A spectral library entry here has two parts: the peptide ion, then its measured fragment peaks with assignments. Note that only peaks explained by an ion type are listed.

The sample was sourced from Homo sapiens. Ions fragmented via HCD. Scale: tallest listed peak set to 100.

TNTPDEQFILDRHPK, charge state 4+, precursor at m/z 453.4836
[101.071, 8] <immonium Q>
[102.055, 67] <immonium E>
[110.072, 25] <immonium H>
[120.081, 100] <immonium F>
[129.102, 52] <y1-H2O>
[130.086, 14] <y1-NH3>
[147.113, 32] <y1>
[213.087, 24] <internal PD>
[216.098, 85] <b2>
[226.153, 18] <y2-H2O>
[233.165, 37] <internal FI-CO>
[244.166, 100] <y2>
[261.158, 11] <internal FI>
[296.124, 7] <internal TPD-H2O>
[314.134, 10] <internal TPD>
[317.146, 39] <b3>
[326.680, 7] <y5^2>
[342.131, 13] <internal PDE>
[383.222, 52] <y6^2>
[385.221, 9] <y9^3>
[439.763, 60] <y7^2>
[504.288, 10] <y8-H2O^2>
[511.214, 13] <b5-H2O>
[513.297, 72] <y8^2>
[537.326, 27] <y4>
[568.817, 30] <y9-NH3^2>
[569.314, 31] <y9-NH3^2 iso1>
[577.325, 9] <y9^2>
[640.255, 10] <b6-H2O>
[652.356, 13] <y5>
[747.889, 8] <y12^2>
[748.397, 9] <y12^2 iso1>
[765.436, 54] <y6>
How sure: 0.99

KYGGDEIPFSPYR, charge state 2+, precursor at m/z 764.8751
[136.076, 20] <immonium Y>
[175.119, 42] <y1>
[264.171, 9] <a2>
[274.155, 10] <b2-H2O>
[292.166, 15] <b2>
[332.161, 9] <b3-NH3>
[359.120, 12] <internal GGDE>
[418.209, 21] <y3-NH3>
[435.235, 15] <y3>
[505.241, 9] <y4-NH3>
[521.235, 13] <b5>
[522.267, 12] <y4>
[622.281, 9] <a6>
[650.275, 10] <b6>
[749.361, 16] <y6-NH3>
[879.473, 23] <y7>
[1008.516, 36] <y8>
[1123.547, 10] <y9>
[1180.563, 20] <y10>
[1237.584, 100] <y11>
[1400.647, 81] <y12>
How sure: 0.99

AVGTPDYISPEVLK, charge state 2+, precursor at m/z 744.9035
[129.102, 23] <y1-H2O>
[131.081, 11] <internal GT-CO>
[136.076, 15] <immonium Y>
[143.118, 77] <a2>
[147.113, 20] <y1>
[159.076, 18] <internal GT>
[171.113, 60] <b2>
[185.092, 13] <internal SP>
[185.165, 19] <internal VL-CO>
[201.123, 13] <internal IS>
[213.087, 30] <internal PD>
[213.159, 23] <internal VL>
[227.103, 10] <internal PE>
[228.134, 34] <b3>
[258.144, 12] <internal VGT>
[260.197, 20] <y2>
[311.172, 10] <b4-H2O>
[314.134, 16] <internal TPD>
[326.171, 26] <internal PEV>
[329.182, 23] <b4>
[359.264, 14] <y3>
[376.150, 36] <internal PDY>
[413.203, 9] <internal SPEV>
[439.256, 10] <internal PEVL>
[461.240, 12] <internal YISP>
[489.233, 9] <internal PDYI>
[576.265, 16] <internal PDYIS>
[580.811, 26] <y10^2>
[585.360, 66] <y5>
[650.841, 13] <y12-H2O^2>
[672.392, 69] <y6>
[785.475, 29] <y7>
[948.538, 34] <y8>
[1063.568, 28] <y9>
[1160.618, 100] <y10>
[1318.688, 22] <y12>
How sure: 0.99

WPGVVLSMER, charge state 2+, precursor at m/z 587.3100
[155.081, 9] <internal PG>
[159.091, 46] <immonium W>
[175.119, 10] <y1>
[494.269, 34] <y9^2>
[522.235, 33] <y4>
[635.322, 65] <y5>
[734.384, 72] <y6>
[833.452, 37] <y7>
[890.482, 69] <y8>
[987.536, 100] <y9>
How sure: 0.99